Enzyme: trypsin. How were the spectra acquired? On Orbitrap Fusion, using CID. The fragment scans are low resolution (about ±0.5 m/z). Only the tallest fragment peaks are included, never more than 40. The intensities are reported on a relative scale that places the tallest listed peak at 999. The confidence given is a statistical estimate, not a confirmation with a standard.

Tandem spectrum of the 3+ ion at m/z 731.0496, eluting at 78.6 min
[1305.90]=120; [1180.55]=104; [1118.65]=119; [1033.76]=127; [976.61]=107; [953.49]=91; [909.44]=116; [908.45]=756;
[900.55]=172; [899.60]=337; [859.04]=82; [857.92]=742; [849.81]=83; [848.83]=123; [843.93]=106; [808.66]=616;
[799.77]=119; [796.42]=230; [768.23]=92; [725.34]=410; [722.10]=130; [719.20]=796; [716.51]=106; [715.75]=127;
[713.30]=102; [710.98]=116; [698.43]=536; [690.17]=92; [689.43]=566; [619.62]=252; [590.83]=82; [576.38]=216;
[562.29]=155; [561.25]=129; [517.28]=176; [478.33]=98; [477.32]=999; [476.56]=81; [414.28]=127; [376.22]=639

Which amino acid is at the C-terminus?
K, lysine.

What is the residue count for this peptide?
Its length is 17 residues.

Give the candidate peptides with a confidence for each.
(+229.16)-AAFGLSEAGFNTAC(+45.99)VTK(+229.16)
Match confidence: 99%

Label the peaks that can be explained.
376.22 y1 | 477.32 y2 | 478.33 y2 M+1 | 517.28 b9++ | 576.38 y3 or b4 | 590.83 b10++ | 689.43 b5 | 698.43 b12++ | 725.34 y4 | 796.42 y5 | 808.66 y13++ or b14++ | 857.92 b15++ | 899.60 b16-H2O++ | 908.45 b16++ | 976.61 b8 | 1180.55 b10